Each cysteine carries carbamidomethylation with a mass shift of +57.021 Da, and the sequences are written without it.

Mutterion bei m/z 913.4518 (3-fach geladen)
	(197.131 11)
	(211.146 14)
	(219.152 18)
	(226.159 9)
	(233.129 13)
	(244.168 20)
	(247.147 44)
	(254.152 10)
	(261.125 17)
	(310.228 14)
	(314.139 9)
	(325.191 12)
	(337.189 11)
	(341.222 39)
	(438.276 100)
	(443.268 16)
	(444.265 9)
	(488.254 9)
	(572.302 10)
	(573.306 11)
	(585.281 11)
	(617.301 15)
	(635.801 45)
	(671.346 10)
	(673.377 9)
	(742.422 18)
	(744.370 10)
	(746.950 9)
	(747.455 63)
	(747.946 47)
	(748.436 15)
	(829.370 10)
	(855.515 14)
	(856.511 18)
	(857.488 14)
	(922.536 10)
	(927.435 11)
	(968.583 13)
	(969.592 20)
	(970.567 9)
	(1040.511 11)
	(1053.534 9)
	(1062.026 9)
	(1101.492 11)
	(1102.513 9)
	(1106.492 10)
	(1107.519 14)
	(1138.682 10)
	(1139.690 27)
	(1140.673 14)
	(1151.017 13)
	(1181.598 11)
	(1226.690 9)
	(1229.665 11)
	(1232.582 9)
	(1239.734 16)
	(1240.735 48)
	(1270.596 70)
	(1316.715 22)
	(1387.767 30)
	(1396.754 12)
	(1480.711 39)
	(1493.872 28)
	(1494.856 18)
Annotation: y2 244.168 | y3 341.222 | y4 438.276 | y8 922.536 | y9 1053.534 | y10 1181.598 | b2 261.125 | b4 488.254 | b5 617.301 | b7 927.435 | b8 1040.511 | b17^2 1101.492 | b18^2 1151.017 | y2-H2O 226.159 | a2 233.129 | PVQ internal 325.191
Putative peptide: YPVQEYFLEDCIQMTHFVPPPK - 0.99
Modifications: only the fixed ones | Matched intensity: 25% | Bonds covered: 12 of 21 | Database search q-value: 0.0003 | Species: Homo sapiens | Neutral mass: 2737.334 Da | Termini: one end was not made by the enzyme | Order not fixed by the main ion series: Y1-P2, V3-Q4, Y6-F7, E9-I12, T15-F17, P21-K22

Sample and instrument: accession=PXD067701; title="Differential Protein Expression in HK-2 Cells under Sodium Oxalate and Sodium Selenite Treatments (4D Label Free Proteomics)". The origin of the sample is Homo sapiens. Sample conditions: strain: HK-2; material: cells; treatment: sodium oxalate. Proteins were digested with trypsin. Acquired on Q Exactive with HCD.